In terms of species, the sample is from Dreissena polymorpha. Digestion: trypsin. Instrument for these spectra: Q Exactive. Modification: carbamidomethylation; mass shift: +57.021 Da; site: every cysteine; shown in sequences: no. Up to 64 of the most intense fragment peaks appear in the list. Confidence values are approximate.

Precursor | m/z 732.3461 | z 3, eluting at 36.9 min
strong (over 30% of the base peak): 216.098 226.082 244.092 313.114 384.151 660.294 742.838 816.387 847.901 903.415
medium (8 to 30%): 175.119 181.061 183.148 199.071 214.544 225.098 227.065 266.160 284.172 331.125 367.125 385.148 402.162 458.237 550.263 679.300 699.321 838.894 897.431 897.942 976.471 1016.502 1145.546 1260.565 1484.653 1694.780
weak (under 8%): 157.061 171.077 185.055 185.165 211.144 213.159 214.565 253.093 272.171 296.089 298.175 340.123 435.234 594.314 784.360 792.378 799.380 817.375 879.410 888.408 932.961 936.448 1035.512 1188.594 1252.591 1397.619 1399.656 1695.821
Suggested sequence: NESAVPISHDELSGVSDSSHK [very strong]
Modified residues: none | Molecular formula: C90H143N27O37 | Calculated mass: 2194.0138 Da | Cleavages seen: 15 of 20 | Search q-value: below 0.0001 | Organism: Dreissena polymorpha | Precursor neutral mass: 2194.016 Da | Residues the ladder does not order: N1-E2, G14-V15, S16-D17, H20-K21
Peak labels:
183.148,int. PI-28
211.144,int. PI
216.098,a2
225.098,int. SH
226.082,b2-18
227.065,b2-17
244.092,b2
253.093,int. HD
266.160,y2-18
284.172,y2
298.175,int. PIS
313.114,b3-18
331.125,b3
340.123,int. SHD
384.151,b4-18
402.162,b4
435.234,int. PISH
458.237,y4
550.263,int. PISHD
660.294,y6
679.300,int. PISHDE
699.321,y13^2
742.838,y14^2
799.380,y15^2
816.387,y8
838.894,y16-18^2
847.901,y16^2
897.431,y17^2
903.415,y9
932.961,y18^2
976.471,y19^2
1016.502,y10
1145.546,y11
1260.565,y12
1397.619,y13
1484.653,y14
1694.780,y16